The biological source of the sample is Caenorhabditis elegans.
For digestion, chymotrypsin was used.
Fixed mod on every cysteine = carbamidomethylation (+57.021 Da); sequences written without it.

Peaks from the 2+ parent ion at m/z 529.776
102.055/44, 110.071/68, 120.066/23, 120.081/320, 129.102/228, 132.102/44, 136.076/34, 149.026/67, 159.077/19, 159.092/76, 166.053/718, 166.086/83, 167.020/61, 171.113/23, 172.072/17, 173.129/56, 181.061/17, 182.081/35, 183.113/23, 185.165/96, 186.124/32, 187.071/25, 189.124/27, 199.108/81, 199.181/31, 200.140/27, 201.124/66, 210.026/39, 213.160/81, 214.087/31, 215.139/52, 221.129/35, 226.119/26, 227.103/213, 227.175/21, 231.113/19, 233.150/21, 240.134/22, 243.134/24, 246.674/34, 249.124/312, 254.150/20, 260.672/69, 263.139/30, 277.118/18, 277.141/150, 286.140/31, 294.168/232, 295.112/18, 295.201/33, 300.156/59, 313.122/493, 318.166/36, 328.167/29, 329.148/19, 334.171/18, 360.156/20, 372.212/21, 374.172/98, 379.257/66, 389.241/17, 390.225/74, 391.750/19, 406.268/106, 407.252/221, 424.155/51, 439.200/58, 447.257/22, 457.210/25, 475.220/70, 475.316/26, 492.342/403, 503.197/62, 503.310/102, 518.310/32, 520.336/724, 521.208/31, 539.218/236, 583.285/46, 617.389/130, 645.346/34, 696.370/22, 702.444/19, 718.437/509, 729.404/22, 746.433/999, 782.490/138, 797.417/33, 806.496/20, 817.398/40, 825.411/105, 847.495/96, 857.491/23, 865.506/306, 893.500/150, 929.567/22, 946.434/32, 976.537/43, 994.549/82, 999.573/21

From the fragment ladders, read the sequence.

Precursor neutral mass is 1057.537 Da (m/z 529.776, charge state 2+).

y ions: C-terminus first, starting mass water plus a proton (19.018):
y1 166.053: +147.035 = M(+15.99)
y2 313.122: +147.069 = F
y4 539.218: +226.096 = maybe E + P; order not shown
What remains between the final y ion and the whole peptide (MH+)? 519.33 = a gap that this step does not resolve

Starting from a proton (1.007), the b series reads from the N-terminus:
b2 294.168: +293.161 = maybe H + R; order not shown
b3 407.252: +113.084 = L/I
b4 520.336: +113.084 = L/I
b5 617.389: +97.053 = P
b6 746.433: +129.044 = E
b7 893.500: +147.067 = F
MH+ - H2O - last b ion: 147.03 = M(+15.99)

What the steps support is <293.161>LLPEFM[+15.9949]; they leave the rest open. Each L may be isoleucine.

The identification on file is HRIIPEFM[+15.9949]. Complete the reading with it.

HR accounts for the 293.161 gap (calc. 293.160).
Whole peptide: calculated 1057.538 Da, measured 1057.537.

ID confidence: 99%
Assignments: 746.433 [b6+] | 520.336 [b4+] | 166.053 [y1+] | 718.437 [a6+] | 313.122 [y2+] | 492.342 [a4+] | 120.081 [immonium F] | 249.124 [y2-CH4SO+] | 865.506 [a7+] | 539.218 [y4+] | 294.168 [b2+] | 407.252 [b3+] | 227.103 [int PE] | 893.500 [b7+] | 277.141 [b2-NH3+] | 617.389 [b5+] | 503.310 [b4-NH3+] | 374.172 [int PEF] | 199.108 [int PE-CO] | 390.225 [b3-NH3+] | 475.220 [y4-CH4SO+] | 260.672 [b4++] | 110.071 [immonium H] | 379.257 [a3+] | 424.155 [y3-H2O+] | 102.055 [immonium E] | 199.181 [int II-CO] | 521.208 [y4-H2O+] | 857.491 [y7-CH4SO+] | 447.257 [b7++] | 729.404 [b6-NH3+] | 227.175 [int II] | 295.112 [y2-H2O+] | 277.118 [int EF] | 389.241 [b3-H2O+]